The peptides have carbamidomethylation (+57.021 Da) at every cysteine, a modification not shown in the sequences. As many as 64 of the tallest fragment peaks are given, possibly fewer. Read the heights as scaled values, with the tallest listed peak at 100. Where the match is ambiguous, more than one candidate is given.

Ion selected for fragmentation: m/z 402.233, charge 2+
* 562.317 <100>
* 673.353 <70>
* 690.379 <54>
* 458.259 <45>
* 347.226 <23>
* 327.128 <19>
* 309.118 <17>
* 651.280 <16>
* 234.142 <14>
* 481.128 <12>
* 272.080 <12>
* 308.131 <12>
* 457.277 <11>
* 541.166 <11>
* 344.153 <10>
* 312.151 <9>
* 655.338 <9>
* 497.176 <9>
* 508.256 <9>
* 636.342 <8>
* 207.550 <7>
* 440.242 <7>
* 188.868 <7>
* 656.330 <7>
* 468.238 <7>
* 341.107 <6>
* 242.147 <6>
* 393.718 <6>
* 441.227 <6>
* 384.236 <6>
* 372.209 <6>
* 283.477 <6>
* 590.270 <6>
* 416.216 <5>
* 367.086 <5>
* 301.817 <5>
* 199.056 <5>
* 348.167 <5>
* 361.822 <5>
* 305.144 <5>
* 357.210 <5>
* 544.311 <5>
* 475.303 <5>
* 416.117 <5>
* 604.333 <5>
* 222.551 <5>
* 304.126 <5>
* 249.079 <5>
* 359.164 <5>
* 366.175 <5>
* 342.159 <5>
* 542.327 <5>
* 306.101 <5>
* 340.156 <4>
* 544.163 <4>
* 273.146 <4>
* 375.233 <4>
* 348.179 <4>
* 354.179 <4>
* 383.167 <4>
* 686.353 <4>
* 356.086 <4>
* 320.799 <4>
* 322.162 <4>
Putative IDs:
- LQSQLSK, 85%
- anything else, 15%
Mods: none
Molecular formula: C34H62N10O12
Calculated mass: 802.4549 Da
Matched intensity: 51%
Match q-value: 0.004
Organism: Homo sapiens
Cleavage: one end was not made by the enzyme
Matched peaks:
562.317 → y5
673.353 → y6-NH3
690.379 → y6
458.259 → y4-NH3
347.226 → y3
234.142 → y2
457.277 → y4-H2O
344.153 → int. QSQ
312.151 → b3-NH3
242.147 → b2
393.718 → parent-NH3 2+
544.311 → y5-H2O
273.146 → y5-NH3 2+

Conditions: Source organism: Caulobacter vibrioides NA1000. Conditions of this sample: strain: NA1000; medium: PYE. Proteins were subjected to digestion with trypsin. The instrument was timsTOF Pro.